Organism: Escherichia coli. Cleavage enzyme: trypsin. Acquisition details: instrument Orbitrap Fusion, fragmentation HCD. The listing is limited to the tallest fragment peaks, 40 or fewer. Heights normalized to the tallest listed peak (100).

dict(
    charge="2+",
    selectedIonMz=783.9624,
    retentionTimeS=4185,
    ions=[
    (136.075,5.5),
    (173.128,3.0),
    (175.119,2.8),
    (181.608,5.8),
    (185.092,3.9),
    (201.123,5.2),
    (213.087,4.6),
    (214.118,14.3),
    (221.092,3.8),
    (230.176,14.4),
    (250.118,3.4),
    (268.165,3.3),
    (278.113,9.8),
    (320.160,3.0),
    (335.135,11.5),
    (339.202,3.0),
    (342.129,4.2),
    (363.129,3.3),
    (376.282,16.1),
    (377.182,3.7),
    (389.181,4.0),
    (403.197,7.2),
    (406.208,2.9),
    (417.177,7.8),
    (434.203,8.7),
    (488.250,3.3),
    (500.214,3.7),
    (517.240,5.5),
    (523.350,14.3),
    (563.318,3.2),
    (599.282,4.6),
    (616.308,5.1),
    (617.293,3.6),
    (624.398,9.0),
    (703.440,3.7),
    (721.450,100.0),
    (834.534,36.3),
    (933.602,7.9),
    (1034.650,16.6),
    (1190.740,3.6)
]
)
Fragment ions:
376.28: y1+ +K(+229.16)
523.35: y2+ +F
624.40: y3+ +T
721.45: y4+ +P
834.53: y5+ +L
933.60: y6+ +V
1034.65: y7+ +T
1190.74: y9+ +GV
214.12: b2+ +VN
377.18: b3+ +Y
434.20: b4+ +G
703.44: y4-H2O+
417.18: b4-NH3+
616.31: b6-H2O+
617.29: b6-NH3+
406.21: a4+
173.13: VT-CO internal
201.12: VT internal
221.09: YG internal
250.12: NY-CO internal
278.11: NY internal
320.16: YGV internal
335.14: NYG internal
136.08: immonium Y
ID: VNYGVTVLPTFK(+229.16)
Posterior probability: 0.99
Molecular formula: C72[13C]4H120N15[15N]O19
Monoisotopic mass: 1565.9020 Da
Matched intensity: 80%
Bonds covered: 10 of 11
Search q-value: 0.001
Precursor neutral mass: 1565.910 Da
Stretches of unproven order: V1-N2